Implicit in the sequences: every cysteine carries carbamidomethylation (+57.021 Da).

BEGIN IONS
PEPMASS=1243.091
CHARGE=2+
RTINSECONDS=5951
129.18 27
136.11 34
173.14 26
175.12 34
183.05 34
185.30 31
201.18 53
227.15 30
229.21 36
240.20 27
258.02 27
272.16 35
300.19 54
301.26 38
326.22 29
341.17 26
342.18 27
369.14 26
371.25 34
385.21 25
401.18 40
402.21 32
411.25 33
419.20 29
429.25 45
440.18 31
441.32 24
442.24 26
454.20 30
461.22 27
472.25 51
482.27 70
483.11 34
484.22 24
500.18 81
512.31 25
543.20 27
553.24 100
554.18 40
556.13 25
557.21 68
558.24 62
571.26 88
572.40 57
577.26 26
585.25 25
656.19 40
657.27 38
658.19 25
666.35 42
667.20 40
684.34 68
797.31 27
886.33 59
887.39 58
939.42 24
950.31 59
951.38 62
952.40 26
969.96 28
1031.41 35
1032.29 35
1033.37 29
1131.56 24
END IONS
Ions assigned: immonium Y 136.11; a2 173.14; b2-H2O 183.05; b2 201.18; y2-H2O 258.02; a3 272.16; b3 300.19; a4 401.18; b4-H2O 411.25; b4 429.25; b5-H2O 482.27; b5 500.18; a6 543.20; b6-H2O 553.24; b6-H2O M+1 554.18; b6 571.26; b7-H2O 666.35; b7 684.34; b8 797.31; y8 950.31
Potential peptides:
* SIVEAALLDTMYDLPSM[Oxidation]EDVEK: highly likely
Monoisotopic mass: 2484.1652 Da
Share of listed intensity explained: 39%
Bond coverage: 8 of 21
Observed mass: 2484.167 Da

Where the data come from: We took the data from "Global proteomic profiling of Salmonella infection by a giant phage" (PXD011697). The origin of the sample is Salmonella phage SPN3US. Experimental condition: material: cells; medium: M9CA medium with glucose. Digestion enzyme: trypsin. Mass spectrometer: Orbitrap Fusion Lumos. MS2 resolution: low (0.5 m/z tolerance).